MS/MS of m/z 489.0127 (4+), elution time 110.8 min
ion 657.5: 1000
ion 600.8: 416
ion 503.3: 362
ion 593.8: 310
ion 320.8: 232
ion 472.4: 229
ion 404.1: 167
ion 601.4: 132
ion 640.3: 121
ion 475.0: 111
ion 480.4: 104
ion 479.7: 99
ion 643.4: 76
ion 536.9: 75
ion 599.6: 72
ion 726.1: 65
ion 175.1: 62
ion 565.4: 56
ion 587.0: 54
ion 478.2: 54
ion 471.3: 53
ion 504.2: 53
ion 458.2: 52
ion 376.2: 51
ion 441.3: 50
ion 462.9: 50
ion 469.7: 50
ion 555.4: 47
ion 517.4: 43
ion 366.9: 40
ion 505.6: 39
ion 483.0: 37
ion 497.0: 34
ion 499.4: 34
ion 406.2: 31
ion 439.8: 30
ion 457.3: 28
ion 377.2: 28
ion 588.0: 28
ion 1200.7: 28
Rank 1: [TMT6plex]-IDRLTDEGAIHVNDR
Reliability: 0.99
Molecular formula: C79[13C]4H138N25[15N]O28; Calculated mass: 1952.0278 Da; Precursor error: -3.1 ppm; Intensity explained: 71%; Organism: Rattus norvegicus; Observed mass: 1952.022 Da
Fragment assignments: 175.1 y1, 404.1 y3, 503.3 y4, 640.3 y5, 320.8 y5 2+, 505.6 y9 2+, 458.2 b2, 472.4 b6 2+, 536.9 b7 2+, 565.4 b8 2+, 1200.7 b9, 600.8 b9 2+, 657.5 b10 2+, 726.1 b11 2+, 593.8 b14 3+, 504.2 y4 isotope

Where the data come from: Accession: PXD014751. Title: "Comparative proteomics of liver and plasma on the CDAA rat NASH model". The sample was sourced from Rattus norvegicus. Proteins were digested with trypsin. Data were collected with CID fragmentation on Orbitrap Fusion Lumos. Fragment masses are of low resolution, good to about 0.5 m/z.